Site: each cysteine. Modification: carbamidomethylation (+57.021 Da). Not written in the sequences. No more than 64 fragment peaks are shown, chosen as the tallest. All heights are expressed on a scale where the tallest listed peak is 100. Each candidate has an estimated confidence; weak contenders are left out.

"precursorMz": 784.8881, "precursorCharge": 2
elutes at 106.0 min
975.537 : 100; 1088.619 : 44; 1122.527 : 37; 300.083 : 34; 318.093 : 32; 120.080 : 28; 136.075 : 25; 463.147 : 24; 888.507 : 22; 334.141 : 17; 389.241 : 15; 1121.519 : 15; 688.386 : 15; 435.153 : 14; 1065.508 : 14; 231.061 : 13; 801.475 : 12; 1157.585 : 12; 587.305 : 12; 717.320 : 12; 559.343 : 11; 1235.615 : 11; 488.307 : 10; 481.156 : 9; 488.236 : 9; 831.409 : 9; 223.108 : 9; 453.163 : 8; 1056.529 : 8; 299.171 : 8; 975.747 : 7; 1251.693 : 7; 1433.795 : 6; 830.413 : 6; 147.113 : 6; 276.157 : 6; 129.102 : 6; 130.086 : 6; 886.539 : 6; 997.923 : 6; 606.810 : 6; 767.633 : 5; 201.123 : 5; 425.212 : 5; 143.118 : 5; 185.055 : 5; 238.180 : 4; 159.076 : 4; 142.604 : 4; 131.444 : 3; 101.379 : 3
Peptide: DDSYISSLEAVLEK, confident, 99%
Mods: none; Mass error: -0.1 ppm; Explained intensity: 59%; Bonds covered: 12 of 13; From protein: Bifunctional aspartokinase/homoserine dehydrogenase 1 (KIW84_071920, A0A9D4ZWH6); Position in protein: 143-156; Taxon: Pisum sativum; Order not shown by the fragments: none
Ions assigned:
| m/z | ion |
|---|---|
| 147.113 | y1 |
| 276.157 | y2 |
| 389.241 | y3 |
| 488.307 | y4 |
| 559.343 | y5 |
| 688.386 | y6 |
| 801.475 | y7 |
| 888.507 | y8 |
| 975.537 | y9 |
| 1088.619 | y10 |
| 1251.693 | y11 |
| 231.061 | b2 |
| 318.093 | b3 |
| 481.156 | b4 |
| 129.102 | y1-18 |
| 130.086 | y1-17 |
| 300.083 | b3-18 |
| 463.147 | b4-18 |
| 453.163 | a4 |
| 201.123 | int. IS |
| 136.075 | imm(Y) |

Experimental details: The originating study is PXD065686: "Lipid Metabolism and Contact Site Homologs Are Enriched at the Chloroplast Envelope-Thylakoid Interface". organism=Lathyrus oleraceus. Conditions of this sample: material: chloroplast membrane fraction; extract: sucrose gradient membrane fraction, in-gel tryptic digest. Digestion: trypsin. Measurements were performed with Orbitrap Eclipse as the instrument.